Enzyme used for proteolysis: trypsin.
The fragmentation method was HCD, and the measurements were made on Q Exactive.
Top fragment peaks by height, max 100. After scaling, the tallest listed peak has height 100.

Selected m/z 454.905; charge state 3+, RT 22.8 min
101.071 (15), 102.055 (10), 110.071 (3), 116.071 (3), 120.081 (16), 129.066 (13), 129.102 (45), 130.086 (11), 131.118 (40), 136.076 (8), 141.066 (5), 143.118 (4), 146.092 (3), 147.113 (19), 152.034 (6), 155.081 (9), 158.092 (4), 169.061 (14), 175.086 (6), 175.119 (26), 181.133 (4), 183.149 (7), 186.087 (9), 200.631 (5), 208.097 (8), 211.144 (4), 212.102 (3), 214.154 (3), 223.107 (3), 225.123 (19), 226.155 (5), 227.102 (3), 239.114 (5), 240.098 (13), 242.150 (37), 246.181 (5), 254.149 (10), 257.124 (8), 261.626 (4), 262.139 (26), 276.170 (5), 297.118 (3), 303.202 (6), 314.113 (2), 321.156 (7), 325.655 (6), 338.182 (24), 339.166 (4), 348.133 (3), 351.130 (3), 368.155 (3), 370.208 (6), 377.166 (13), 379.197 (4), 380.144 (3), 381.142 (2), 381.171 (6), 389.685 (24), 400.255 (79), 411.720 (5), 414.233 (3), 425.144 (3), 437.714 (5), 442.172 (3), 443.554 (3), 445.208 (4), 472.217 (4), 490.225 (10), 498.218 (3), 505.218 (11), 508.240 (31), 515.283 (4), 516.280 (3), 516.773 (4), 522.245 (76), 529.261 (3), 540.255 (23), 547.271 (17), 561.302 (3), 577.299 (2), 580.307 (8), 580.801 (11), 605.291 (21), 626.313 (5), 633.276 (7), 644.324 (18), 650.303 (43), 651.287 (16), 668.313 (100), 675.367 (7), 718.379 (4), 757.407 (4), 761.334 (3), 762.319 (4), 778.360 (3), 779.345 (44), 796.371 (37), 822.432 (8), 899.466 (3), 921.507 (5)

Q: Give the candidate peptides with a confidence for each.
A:
* GQQQVFKGLN[+0.9840]DK (very high)

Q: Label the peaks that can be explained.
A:
ion	m/z
y1-18	129.10
y2	262.14
y1	147.11
y5	547.27
Imm-F	120.08
Imm-Q	101.07
b2-17	169.06
y3	377.17
y1-17	130.09
y10-17(2+)	580.80
b2	186.09
y10-18(2+)	580.31
y7	822.43
y6	675.37
y7(2+)	411.72
y8	921.51
y9-17(2+)	516.77
a2	158.09
b3-17	297.12
y5-18	529.26
y9-18(2+)	516.28
Probably co-isolated: KSYEPLEDPGVK (3+, m/z 454.57): y2 246.18, y3 303.20, b3 379.20, y4 400.26, b4 508.24, y5 515.28, b5 605.29, y6 644.32, b6 718.38, y7 757.41